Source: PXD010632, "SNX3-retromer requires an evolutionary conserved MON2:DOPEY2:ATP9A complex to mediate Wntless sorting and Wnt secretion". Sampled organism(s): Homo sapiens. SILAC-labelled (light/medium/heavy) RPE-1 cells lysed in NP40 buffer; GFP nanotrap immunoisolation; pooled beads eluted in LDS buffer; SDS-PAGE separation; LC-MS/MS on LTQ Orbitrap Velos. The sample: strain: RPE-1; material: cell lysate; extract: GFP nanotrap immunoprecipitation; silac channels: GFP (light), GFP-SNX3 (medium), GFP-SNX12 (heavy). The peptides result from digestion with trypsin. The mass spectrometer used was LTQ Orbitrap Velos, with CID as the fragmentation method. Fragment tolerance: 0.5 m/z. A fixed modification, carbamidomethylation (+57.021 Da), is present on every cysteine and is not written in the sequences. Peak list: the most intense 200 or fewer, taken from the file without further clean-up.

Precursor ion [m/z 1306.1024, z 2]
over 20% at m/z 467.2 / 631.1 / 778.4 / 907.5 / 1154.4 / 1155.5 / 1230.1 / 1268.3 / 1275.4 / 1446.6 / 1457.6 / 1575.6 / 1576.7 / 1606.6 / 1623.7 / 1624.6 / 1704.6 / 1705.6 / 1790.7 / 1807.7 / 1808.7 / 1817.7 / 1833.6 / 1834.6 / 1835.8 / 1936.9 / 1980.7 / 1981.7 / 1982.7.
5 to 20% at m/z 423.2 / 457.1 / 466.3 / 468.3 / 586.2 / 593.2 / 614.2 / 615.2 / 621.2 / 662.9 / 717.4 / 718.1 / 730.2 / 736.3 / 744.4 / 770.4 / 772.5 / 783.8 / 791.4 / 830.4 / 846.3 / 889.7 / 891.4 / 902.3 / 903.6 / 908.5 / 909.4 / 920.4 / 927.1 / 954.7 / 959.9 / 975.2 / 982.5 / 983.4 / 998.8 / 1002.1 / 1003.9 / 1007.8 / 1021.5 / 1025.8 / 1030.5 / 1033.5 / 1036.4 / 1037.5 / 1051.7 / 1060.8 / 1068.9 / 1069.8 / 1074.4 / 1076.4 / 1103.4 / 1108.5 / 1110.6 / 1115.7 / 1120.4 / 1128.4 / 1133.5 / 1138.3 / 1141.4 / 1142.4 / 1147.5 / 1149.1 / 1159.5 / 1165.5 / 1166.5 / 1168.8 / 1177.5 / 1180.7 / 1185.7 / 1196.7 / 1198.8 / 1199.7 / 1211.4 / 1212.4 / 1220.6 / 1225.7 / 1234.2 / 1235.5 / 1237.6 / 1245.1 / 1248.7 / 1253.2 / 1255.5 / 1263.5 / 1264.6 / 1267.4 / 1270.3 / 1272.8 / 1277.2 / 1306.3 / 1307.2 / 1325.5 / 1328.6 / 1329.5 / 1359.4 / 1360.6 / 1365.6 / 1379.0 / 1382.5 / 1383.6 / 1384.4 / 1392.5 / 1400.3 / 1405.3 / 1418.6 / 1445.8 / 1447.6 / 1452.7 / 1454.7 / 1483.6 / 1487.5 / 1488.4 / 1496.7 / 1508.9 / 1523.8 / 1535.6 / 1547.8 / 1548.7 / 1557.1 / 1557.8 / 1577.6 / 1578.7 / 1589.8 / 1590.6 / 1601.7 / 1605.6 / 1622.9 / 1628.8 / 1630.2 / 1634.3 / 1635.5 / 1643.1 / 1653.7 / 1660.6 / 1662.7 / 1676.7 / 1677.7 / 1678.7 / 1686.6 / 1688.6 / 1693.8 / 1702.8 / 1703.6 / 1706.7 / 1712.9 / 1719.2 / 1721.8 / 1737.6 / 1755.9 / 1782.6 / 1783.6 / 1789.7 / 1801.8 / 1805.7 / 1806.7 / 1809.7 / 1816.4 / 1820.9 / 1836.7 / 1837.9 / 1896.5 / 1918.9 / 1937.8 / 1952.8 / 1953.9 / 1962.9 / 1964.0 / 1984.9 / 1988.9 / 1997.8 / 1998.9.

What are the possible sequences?
GNSSESIEAIR(+10)EYEEEFFQNSK(+8) [high]

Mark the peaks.
457.1 [b5-18] | 614.2 [y5-17] | 631.1 [y5] | 778.4 [y6] | 907.5 [y7] | 908.5 [y7+i] | 1036.4 [y8] | 1037.5 [y8+i] | 1133.5 [y18(2+)] | 1154.4 [b11] | 1155.5 [b11+i] | 1165.5 [y9] | 1166.5 [y9+i] | 1328.6 [y10] | 1329.5 [y10+i] | 1446.6 [b13] | 1447.6 [b13+i] | 1457.6 [y11] | 1575.6 [b14] | 1576.7 [b14+i] | 1623.7 [y12] | 1624.6 [y12+i] | 1686.6 [b15-18] | 1704.6 [b15] | 1705.6 [b15+i] | 1807.7 [y14] | 1808.7 [y14+i] | 1833.6 [b16] | 1834.6 [b16+i] | 1936.9 [y15] | 1937.8 [y15+i] | 1980.7 [b17] | 1981.7 [b17+i]

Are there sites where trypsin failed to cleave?
It has none.